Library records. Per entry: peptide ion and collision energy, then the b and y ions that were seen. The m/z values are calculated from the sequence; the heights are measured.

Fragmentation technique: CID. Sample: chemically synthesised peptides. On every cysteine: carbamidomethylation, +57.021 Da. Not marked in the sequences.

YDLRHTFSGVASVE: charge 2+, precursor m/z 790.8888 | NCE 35
(247.13,5%) "y2";
(279.10,1%) "b2";
(334.16,3%) "y3";
(392.18,1%) "b3";
(405.20,8%) "y4";
(467.23,2%) "b7++";
(504.27,2%) "y5";
(510.75,3%) "b8++";
(517.25,1%) "y10++";
(539.26,14%) "b9++";
(548.28,10%) "b4";
(561.29,4%) "y6";
(588.79,41%) "b10++";
(595.30,2%) "y11++";
(624.31,100%) "b11++";
(648.32,8%) "y7";
(651.84,45%) "y12++";
(667.83,97%) "b12++";
(685.34,16%) "b5";
(717.36,84%) "b13++";
(786.39,1%) "b6";
(795.39,1%) "y8";
(896.44,3%) "y9";
(933.46,25%) "b7";
(1020.49,11%) "b8";
(1033.49,7%) "y10";
(1077.51,6%) "b9";
(1176.58,39%) "b10";
(1189.60,3%) "y11";
(1247.62,19%) "b11";
(1302.68,1%) "y12";
(1334.65,5%) "b12";
(1417.71,1%) "y13";
(1433.72,1%) "b13"

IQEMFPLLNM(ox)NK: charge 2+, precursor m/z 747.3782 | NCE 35
(242.15,8%) "b2";
(261.16,1%) "y2";
(371.19,12%) "b3";
(408.19,5%) "y3";
(423.23,1%) "y7++";
(496.77,1%) "y8++";
(502.23,9%) "b4";
(522.23,21%) "y4";
(562.29,1%) "y9++";
(626.81,2%) "y10++";
(635.32,9%) "y5";
(649.30,33%) "b5";
(690.84,7%) "y11++";
(845.45,100%) "y7";
(859.44,5%) "b7";
(972.52,15%) "b8";
(992.52,32%) "y8";
(1086.57,2%) "b9";
(1123.56,15%) "y9";
(1233.60,2%) "b10";
(1252.61,33%) "y10";
(1347.64,2%) "b11";
(1380.67,1%) "y11"

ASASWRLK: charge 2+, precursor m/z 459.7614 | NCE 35
(147.11,5%) "y1";
(159.08,13%) "b2";
(230.11,2%) "b3";
(260.20,5%) "y2";
(301.69,3%) "y4++";
(317.15,5%) "b4";
(330.17,1%) "b6++";
(345.21,26%) "y5++";
(380.73,100%) "y6++";
(386.71,1%) "b7++";
(416.30,17%) "y3";
(424.24,92%) "y7++";
(503.22,1%) "b5";
(602.38,45%) "y4";
(659.33,12%) "b6";
(689.41,63%) "y5";
(760.45,42%) "y6";
(772.41,19%) "b7";
(847.48,4%) "y7"

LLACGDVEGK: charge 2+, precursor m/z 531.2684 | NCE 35
(204.13,4%) "y2";
(227.18,21%) "b2";
(274.14,1%) "y5++";
(298.21,6%) "b3";
(302.65,1%) "y6++";
(333.18,3%) "y3";
(382.67,1%) "y7++";
(418.18,18%) "y8++";
(432.25,3%) "y4";
(458.24,4%) "b4";
(474.73,8%) "y9++";
(515.26,1%) "b5";
(547.27,2%) "y5";
(604.29,19%) "y6";
(630.29,2%) "b6";
(729.36,2%) "b7";
(764.32,25%) "y7";
(835.36,100%) "y8";
(858.40,6%) "b8";
(915.42,1%) "b9";
(948.45,3%) "y9"

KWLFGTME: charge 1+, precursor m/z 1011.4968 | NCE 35
(315.18,2%) "b2";
(380.15,1%) "y3";
(428.27,20%) "b3";
(437.17,7%) "y4";
(575.33,30%) "b4";
(584.24,22%) "y5";
(632.36,19%) "b5";
(697.32,31%) "y6";
(733.40,44%) "b6";
(864.44,100%) "b7";
(883.40,33%) "y7"

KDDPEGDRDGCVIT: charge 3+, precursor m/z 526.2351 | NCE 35
(180.08,1%) "b3++";
(233.15,1%) "y2";
(244.13,1%) "b2";
(293.13,1%) "b5++";
(321.64,1%) "b6++";
(332.22,1%) "y3";
(359.16,1%) "b3";
(379.15,1%) "b7++";
(456.21,1%) "b4";
(457.20,3%) "b8++";
(468.22,2%) "y8++";
(492.25,3%) "y4";
(496.73,3%) "y9++";
(543.23,1%) "b10++";
(549.27,1%) "y5";
(561.25,1%) "y10++";
(585.25,1%) "b5";
(609.77,1%) "y11++";
(623.24,3%) "b11++";
(642.27,2%) "b6";
(664.30,4%) "y6";
(667.29,1%) "y12++";
(672.78,18%) "b12++";
(724.80,2%) "y13++";
(729.32,100%) "b13++";
(757.30,1%) "b7";
(820.40,1%) "y7";
(913.40,1%) "b8";
(935.43,1%) "y8";
(992.45,1%) "y9";
(1028.43,1%) "b9";
(1085.45,1%) "b10";
(1218.54,1%) "y11"

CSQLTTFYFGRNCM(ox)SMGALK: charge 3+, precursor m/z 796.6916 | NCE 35
(248.07,3%) "b2";
(260.15,1%) "y5++";
(260.20,1%) "y2";
(331.23,1%) "y3";
(376.13,12%) "b3";
(377.19,1%) "y7++";
(388.26,2%) "y4";
(457.20,2%) "y8++";
(489.21,8%) "b4";
(514.22,3%) "y9++";
(519.30,1%) "y5";
(590.26,6%) "b5";
(592.27,3%) "y10++";
(606.33,3%) "y6";
(620.78,13%) "y11++";
(681.32,6%) "b11++";
(691.31,7%) "b6";
(694.32,16%) "y12++";
(738.34,6%) "b12++";
(753.36,14%) "y7";
(775.85,46%) "y13++";
(818.36,3%) "b13++";
(838.38,4%) "b7";
(849.38,17%) "y14++";
(891.87,6%) "b14++";
(899.91,48%) "y15++";
(935.39,8%) "b15++";
(950.43,100%) "y16++";
(1000.91,3%) "b16++";
(1006.97,65%) "y17++";
(1027.44,5%) "y9";
(1029.42,3%) "b17++";
(1064.94,9%) "b18++";
(1121.48,8%) "b19++";
(1148.51,2%) "b9";
(1183.54,1%) "y10";
(1205.53,3%) "b10";
(1240.56,1%) "y11";
(1361.63,1%) "b11";
(1475.67,1%) "b12";
(1550.69,1%) "y13"